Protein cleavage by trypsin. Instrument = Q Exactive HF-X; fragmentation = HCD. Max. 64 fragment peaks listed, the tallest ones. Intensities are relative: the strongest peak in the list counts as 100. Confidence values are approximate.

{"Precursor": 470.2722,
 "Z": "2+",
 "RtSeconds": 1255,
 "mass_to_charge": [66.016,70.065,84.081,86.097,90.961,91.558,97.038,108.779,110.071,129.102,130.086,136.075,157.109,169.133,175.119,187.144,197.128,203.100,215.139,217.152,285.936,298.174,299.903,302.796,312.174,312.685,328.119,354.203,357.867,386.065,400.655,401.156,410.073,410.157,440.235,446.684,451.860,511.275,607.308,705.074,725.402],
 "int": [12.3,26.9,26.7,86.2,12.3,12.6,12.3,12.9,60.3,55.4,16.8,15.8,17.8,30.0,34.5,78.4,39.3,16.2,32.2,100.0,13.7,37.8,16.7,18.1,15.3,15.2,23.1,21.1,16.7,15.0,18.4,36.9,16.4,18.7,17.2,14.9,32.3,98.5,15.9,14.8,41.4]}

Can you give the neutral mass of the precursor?
Mass (neutral) 938.530 Da, computed as (m/z − 1.00728) × 2.

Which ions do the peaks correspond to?
175.119  y1 +R
312.174  y2 +H
440.235  y3 +Q
511.275  y4 +A
312.685  y5++ +I
725.402  y6 +T
215.139  b2 +LT
157.109  y1-H2O
354.203  y6-H2O++
197.128  b2-H2O
298.174  b3-H2O
187.144  a2
203.100  int TT
86.097  Imm-L/I
110.071  Imm-H

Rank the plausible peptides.
- LTTIAQHR, 99%